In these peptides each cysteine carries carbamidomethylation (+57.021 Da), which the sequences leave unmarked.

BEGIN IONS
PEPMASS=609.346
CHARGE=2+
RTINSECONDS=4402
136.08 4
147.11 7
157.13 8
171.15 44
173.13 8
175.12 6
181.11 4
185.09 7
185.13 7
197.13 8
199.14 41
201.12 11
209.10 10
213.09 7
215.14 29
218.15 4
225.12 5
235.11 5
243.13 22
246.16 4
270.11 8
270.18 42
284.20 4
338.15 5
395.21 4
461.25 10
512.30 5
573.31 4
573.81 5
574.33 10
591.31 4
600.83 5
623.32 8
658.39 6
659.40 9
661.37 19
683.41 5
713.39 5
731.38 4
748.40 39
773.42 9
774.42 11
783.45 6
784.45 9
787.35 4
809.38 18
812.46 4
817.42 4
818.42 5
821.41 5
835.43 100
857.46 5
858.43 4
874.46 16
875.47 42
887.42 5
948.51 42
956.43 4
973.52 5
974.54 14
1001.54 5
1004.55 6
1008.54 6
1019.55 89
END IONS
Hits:
1) VVALSSSLTNAR [99%]
Mods: none; Molecular formula: C51H92N16O18; Monoisotopic mass: 1216.6776 Da; Intensity explained: 61%; Cleavages seen: 9 of 11; Protein's organism: Caenorhabditis elegans; Observed mass: 1216.677 Da
Fragment matches: 175.12 (y1); 246.16 (y2); 461.25 (y4); 574.33 (y5); 661.37 (y6); 748.40 (y7); 835.43 (y8); 948.51 (y9); 1019.55 (y10); 199.14 (b2); 270.18 (b3); 817.42 (y8-H2O); 1001.54 (y10-H2O); 171.15 (a2); 157.13 (int(AL-CO)); 173.13 (int(LS-CO)); 185.13 (int(AL)); 197.13 (int(LT-H2O)); 201.12 (int(LS)); 215.14 (int(LT)); 284.20 (int(VAL))

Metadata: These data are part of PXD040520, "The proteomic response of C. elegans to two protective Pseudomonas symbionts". Sample species: Caenorhabditis elegans. Conditions of this sample: material: whole body; genotype: wild type; treatment: Escherichia coli OP50 (control); time: 12 h post L4 (young adult); medium: peptone-free medium plates. Digestion of the proteins employed trypsin. Fragmentation was carried out by HCD, with Orbitrap Fusion Lumos as the instrument.